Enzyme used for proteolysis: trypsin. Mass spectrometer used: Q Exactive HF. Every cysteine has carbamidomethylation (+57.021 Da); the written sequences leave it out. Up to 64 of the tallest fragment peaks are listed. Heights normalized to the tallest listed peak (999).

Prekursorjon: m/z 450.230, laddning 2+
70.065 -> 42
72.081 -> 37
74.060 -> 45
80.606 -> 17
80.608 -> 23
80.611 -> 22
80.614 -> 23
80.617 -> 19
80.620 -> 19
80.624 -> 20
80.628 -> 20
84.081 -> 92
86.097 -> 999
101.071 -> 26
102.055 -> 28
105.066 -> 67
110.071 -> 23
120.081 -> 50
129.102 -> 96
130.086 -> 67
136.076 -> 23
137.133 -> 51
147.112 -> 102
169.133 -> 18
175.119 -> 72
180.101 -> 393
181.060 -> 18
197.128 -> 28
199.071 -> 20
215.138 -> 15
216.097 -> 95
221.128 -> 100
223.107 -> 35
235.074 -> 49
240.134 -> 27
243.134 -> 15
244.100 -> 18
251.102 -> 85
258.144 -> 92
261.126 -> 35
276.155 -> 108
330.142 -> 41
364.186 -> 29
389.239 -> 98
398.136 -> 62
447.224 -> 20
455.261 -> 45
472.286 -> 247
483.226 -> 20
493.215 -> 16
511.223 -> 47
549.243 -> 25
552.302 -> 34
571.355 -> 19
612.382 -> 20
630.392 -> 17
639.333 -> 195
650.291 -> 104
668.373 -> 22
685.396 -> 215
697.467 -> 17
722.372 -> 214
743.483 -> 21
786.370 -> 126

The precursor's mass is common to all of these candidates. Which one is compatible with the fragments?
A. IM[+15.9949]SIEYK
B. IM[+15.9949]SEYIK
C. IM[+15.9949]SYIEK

Best fit: C

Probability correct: 0.99
Peaks accounted for: 84.08 -> imm K-NH3 | 86.10 -> imm L/I | 102.06 -> imm E | 129.10 -> y1-H2O | 130.09 -> y1-NH3 | 136.08 -> imm Y | 147.11 -> y1 | 197.13 -> b2-CH4SO | 215.14 -> IE-CO internal | 223.11 -> SY-CO internal | 235.07 -> M[+15.9949]S internal | 243.13 -> IE internal | 251.10 -> SY internal | 258.14 -> y2-H2O | 261.13 -> b2 | 276.16 -> y2 | 364.19 -> SYI internal | 389.24 -> y3 | 398.14 -> M[+15.9949]SY internal | 447.22 -> b4-CH4SO | 483.23 -> a4 | 493.22 -> b4-H2O | 511.22 -> b4 | 552.30 -> y4 | 639.33 -> y5 | 722.37 -> y6-CH4SO | 786.37 -> y6
Probable co-eluting peptide: SQNVPSLR [z=2] - 175.12 -> y1 | 216.10 -> b2 | 330.14 -> b3 | 472.29 -> y4 | 571.36 -> y5 | 685.40 -> y6